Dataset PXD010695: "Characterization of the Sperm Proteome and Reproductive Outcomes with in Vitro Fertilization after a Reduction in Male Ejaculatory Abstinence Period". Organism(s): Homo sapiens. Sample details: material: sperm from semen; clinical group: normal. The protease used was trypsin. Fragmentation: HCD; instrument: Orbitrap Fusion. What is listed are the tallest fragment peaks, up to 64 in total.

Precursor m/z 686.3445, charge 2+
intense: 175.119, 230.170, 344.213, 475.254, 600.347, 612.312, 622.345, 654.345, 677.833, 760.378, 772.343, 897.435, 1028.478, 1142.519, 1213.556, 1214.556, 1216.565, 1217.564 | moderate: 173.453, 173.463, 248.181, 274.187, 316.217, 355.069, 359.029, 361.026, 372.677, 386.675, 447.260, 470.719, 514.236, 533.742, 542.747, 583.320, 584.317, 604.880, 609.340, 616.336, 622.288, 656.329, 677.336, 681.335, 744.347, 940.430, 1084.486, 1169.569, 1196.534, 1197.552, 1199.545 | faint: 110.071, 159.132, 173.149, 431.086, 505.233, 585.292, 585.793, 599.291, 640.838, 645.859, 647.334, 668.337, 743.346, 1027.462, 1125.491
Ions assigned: 175.119 is y1, 600.347 is y6, 760.378 is y7, 897.435 is y8, 1028.478 is y9, 344.213 is b1, 475.254 is b2, 612.312 is b3, 772.343 is b4, 940.430 is b6, 470.719 is b6++, 1027.462 is b7, 514.236 is b7++, 1084.486 is b8, 542.747 is b8++, 599.291 is b9++, 583.320 is y6-NH3, 743.346 is y7-NH3, 505.233 is b7-H2O++, 533.742 is b8-H2O++, 316.217 is a1, 447.260 is a2, 584.317 is a3, 744.347 is a4, 677.336 is p-H2O++, 677.833 is p-NH3++, 110.071 is imm. H, 230.170 is tag ion
Rank 1: [+229.1629]-NMHC[+57.0215]PASGIR
Conf.: firm, 99%
Other possibilities: nothing close
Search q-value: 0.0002 | Source protein: SPRY domain-containing protein 7 (SPRYD7, Q5W111) | Protein positions: 147-156 | Organism: Homo sapiens | Precursor neutral mass: 1370.674 Da | Order not shown by the fragments: P5-A6